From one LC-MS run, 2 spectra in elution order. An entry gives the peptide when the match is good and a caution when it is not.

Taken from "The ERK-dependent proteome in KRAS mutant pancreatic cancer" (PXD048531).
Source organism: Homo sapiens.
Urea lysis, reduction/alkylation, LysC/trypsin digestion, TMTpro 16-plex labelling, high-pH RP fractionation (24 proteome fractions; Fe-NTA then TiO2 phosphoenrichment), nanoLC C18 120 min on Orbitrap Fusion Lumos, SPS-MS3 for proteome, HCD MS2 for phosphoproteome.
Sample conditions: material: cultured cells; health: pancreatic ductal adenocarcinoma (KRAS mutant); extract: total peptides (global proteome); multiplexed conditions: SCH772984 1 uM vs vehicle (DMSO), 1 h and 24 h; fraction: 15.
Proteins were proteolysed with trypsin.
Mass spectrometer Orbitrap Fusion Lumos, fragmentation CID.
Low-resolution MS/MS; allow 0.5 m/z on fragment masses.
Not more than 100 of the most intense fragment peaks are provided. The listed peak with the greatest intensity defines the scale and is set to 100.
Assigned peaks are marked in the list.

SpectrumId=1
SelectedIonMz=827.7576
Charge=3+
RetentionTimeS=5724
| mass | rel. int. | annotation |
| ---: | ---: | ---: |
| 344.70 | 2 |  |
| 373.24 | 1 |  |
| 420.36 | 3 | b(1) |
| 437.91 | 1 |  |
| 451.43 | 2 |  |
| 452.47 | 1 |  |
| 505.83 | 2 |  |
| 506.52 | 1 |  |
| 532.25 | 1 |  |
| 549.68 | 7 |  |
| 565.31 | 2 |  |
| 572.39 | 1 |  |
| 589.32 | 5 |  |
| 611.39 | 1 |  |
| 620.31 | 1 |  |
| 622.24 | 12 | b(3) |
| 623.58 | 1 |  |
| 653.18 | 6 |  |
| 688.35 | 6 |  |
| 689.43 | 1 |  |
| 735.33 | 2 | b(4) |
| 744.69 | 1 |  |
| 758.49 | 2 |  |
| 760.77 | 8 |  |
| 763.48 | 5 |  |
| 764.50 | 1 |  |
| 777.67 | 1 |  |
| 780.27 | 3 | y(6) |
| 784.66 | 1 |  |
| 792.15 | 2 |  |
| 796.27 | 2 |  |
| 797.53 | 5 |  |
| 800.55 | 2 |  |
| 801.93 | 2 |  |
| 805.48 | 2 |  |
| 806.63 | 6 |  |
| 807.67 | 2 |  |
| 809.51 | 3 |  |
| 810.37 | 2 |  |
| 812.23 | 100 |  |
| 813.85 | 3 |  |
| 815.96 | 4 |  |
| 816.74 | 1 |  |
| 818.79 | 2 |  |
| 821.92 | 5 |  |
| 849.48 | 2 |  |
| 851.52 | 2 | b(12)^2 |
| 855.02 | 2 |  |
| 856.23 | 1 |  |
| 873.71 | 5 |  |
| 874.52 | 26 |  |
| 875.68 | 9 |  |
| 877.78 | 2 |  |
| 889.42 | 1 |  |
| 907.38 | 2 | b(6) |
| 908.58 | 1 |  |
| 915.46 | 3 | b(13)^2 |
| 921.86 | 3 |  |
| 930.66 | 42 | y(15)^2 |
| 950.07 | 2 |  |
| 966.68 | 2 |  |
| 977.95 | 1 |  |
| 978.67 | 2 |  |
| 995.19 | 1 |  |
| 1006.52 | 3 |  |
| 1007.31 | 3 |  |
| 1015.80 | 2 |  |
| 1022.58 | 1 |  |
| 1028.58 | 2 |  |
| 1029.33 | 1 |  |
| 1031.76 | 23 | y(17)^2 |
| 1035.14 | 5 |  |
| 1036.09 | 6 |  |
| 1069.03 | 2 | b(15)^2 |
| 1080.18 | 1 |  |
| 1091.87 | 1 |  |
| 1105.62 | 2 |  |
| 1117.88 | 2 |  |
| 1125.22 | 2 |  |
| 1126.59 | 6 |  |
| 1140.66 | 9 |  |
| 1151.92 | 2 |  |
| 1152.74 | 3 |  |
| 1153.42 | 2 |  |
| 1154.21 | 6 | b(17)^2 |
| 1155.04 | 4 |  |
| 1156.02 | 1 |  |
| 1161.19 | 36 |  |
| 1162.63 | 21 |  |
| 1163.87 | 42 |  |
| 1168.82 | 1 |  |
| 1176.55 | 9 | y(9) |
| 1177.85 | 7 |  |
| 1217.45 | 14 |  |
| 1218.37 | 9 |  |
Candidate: [+304.2071]-DSDLATQNRPLWQC[+57.0215]FLGR
Probability: 0.95

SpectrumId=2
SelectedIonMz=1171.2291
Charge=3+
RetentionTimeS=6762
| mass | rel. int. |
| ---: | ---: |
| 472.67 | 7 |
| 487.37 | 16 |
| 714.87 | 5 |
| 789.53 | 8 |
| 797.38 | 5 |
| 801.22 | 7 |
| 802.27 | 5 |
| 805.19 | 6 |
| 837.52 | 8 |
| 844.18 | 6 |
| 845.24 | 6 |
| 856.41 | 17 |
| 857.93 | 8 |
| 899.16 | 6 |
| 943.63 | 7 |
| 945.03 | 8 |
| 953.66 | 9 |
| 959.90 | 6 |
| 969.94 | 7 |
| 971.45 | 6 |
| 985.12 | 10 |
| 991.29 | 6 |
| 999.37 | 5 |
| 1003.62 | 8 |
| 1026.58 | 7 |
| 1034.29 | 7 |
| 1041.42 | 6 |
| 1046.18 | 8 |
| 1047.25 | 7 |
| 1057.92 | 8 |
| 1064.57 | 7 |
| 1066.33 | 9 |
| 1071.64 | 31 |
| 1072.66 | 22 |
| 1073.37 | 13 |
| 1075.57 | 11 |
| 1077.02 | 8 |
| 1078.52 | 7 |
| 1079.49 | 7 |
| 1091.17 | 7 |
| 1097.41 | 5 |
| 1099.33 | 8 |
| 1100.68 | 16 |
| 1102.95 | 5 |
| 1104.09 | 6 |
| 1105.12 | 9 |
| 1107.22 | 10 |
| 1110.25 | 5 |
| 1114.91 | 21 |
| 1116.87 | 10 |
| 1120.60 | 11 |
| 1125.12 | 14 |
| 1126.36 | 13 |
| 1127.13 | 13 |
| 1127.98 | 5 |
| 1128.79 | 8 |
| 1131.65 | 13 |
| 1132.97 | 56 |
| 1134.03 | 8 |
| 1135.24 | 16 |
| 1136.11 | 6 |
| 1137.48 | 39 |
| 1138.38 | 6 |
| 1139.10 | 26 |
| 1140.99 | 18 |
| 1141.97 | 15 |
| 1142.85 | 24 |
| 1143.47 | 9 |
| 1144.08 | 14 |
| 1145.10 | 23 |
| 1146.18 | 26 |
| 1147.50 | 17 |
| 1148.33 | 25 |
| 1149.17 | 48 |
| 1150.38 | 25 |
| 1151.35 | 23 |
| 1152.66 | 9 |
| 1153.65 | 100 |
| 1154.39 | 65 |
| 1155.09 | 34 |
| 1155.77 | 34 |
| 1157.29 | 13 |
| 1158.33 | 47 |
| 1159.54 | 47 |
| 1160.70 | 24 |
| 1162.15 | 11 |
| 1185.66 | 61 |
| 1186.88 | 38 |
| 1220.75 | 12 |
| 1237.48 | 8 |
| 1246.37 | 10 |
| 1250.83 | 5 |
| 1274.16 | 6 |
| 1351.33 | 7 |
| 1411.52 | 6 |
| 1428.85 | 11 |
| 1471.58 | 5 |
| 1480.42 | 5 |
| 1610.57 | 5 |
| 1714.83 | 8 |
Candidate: unknown